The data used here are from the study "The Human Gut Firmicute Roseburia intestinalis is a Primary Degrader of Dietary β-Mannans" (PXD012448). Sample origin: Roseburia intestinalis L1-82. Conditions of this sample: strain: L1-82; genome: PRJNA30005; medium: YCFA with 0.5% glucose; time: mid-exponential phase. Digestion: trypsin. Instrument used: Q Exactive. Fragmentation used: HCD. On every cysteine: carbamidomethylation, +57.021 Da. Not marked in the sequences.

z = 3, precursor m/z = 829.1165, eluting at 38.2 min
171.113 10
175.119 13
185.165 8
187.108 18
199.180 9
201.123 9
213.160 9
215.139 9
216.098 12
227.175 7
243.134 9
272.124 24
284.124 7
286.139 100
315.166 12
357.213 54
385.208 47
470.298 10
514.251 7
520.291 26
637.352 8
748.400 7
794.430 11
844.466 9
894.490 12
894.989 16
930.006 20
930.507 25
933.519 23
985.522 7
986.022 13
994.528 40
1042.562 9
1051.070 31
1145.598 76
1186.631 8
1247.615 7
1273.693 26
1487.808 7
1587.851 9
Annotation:
* 175.119 = y1
* 520.291 = y4
* 748.400 = y6
* 933.519 = y8
* 1145.598 = y10
* 1273.693 = y11
* 637.352 = y11++
* 1587.851 = y14
* 794.430 = y14++
* 894.490 = y16++
* 930.006 = y17++
* 994.528 = y18++
* 1051.070 = y19++
* 1186.631 = y22++
* 171.113 = b2
* 286.139 = b3
* 385.208 = b4
* 985.522 = y18-H2O++
* 986.022 = y18-NH3++
* 1042.562 = y19-NH3++
* 357.213 = a4
* 185.165 = internal VI-CO
* 201.123 = internal TV
* 213.160 = internal VI
* 215.139 = internal IT
* 216.098 = internal TN
* 243.134 = internal IE
* 272.124 = internal GDV
* 315.166 = internal VTN
* 470.298 = internal KLDI
* 894.989 = y16++ 13C
* 930.507 = y17++ 13C
Candidate: IGDVIEATVTNVKPDGKLDITMR
Confidence: 99%
Other candidates: none in contention
Chemical formula: C107H185N29O36S; Monoisotopic mass: 2484.3258 Da; Precursor error: +0.8 ppm; Matched intensity: 91%; Taxon: Roseburia intestinalis; Precursor neutral mass: 2484.328 Da